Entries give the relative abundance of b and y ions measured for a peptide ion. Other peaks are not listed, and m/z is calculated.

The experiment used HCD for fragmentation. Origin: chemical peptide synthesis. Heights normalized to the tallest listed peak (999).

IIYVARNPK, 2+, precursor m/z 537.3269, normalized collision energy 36
847.478 <999> (y7)
684.415 <310> (y6)
585.347 <250> (y5)
227.175 <220> (b2)
424.243 <170> (y7^2)
960.562 <130> (y8)
480.785 <100> (y8^2)
244.166 <70> (y2)
390.239 <40> (b3)
514.310 <40> (y4)
147.113 <30> (y1)
358.208 <30> (y3)
342.711 <20> (y6^2)
716.445 <20> (b6)

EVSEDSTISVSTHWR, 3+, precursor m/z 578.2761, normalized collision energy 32
872.437 <999> (y7)
686.337 <529> (y5)
644.818 <320> (y11^2)
785.405 <300> (y6)
229.118 <270> (b2)
985.521 <250> (y8)
175.119 <230> (y1)
599.305 <190> (y4)
752.855 <180> (y13^2)
361.198 <170> (y2)
436.722 <150> (y7^2)
498.257 <150> (y3)
493.264 <130> (y8^2)
587.304 <120> (y10^2)
543.788 <100> (y9^2)
802.389 <80> (y14^2)
1086.569 <70> (y9)
343.672 <60> (y5^2)
709.339 <50> (y12^2)
393.206 <40> (y6^2)
1173.601 <40> (y10)
1288.628 <40> (y11)

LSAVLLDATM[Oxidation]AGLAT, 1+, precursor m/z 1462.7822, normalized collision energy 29
484.313 <999> (b5)
1159.603 <849> (b12)
371.229 <709> (b4)
712.424 <629> (b7)
1102.581 <539> (b11)
884.509 <519> (b9)
783.461 <509> (b8)
597.397 <480> (b6)
1272.687 <360> (b13)
1031.544 <350> (b10)
1343.724 <220> (b14)
680.328 <200> (y7)
272.160 <130> (b3)
579.281 <130> (y6)
751.365 <80> (y8)
432.245 <60> (y5)

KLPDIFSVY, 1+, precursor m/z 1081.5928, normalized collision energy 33
840.414 <999> (y7)
900.519 <926> (b8)
567.350 <463> (b5)
454.266 <414> (b4)
714.419 <378> (b6)
801.451 <366> (b7)
242.186 <122> (b2)
281.150 <97> (y2)
515.250 <97> (y4)

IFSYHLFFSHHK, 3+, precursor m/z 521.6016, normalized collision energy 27
725.357 <999> (y11^2)
651.823 <839> (y10^2)
526.775 <190> (y8^2)
802.399 <160> (y6)
261.160 <110> (b2)
915.484 <110> (y7)
655.331 <90> (y5)
284.172 <80> (y2)
608.307 <80> (y9^2)
648.314 <80> (b5)
508.263 <40> (y4)
1052.542 <30> (y8)
147.113 <20> (y1)
421.231 <20> (y3)

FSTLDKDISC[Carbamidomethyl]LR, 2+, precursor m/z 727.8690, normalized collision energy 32
1006.499 <999> (y8)
763.377 <919> (y6)
891.472 <789> (y7)
648.350 <689> (y5)
654.335 <639> (y11^2)
610.819 <509> (y10^2)
1007.504 <380> (b9)
175.119 <320> (y1)
1119.583 <300> (y9)
560.295 <230> (y9^2)
235.108 <200> (b2)
1220.630 <160> (y10)
336.155 <150> (b3)
503.753 <150> (y8^2)
446.239 <130> (y7^2)
448.234 <110> (y3)
807.388 <110> (b7)
564.266 <100> (b5)
288.203 <80> (y2)
504.256 <70> (b9^2)
692.361 <70> (b6)
449.239 <60> (b4)
1307.662 <50> (y11)
920.472 <40> (b8)

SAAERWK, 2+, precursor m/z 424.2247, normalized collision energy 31
689.373 <999> (y5)
159.076 <430> (b2)
345.190 <310> (y5^2)
380.709 <300> (y6^2)
618.336 <260> (y4)
489.293 <140> (y3)
760.410 <120> (y6)
147.113 <100> (y1)
515.257 <100> (b5)
230.114 <40> (b3)
333.192 <30> (y2)
701.337 <20> (b6)
309.672 <10> (y4^2)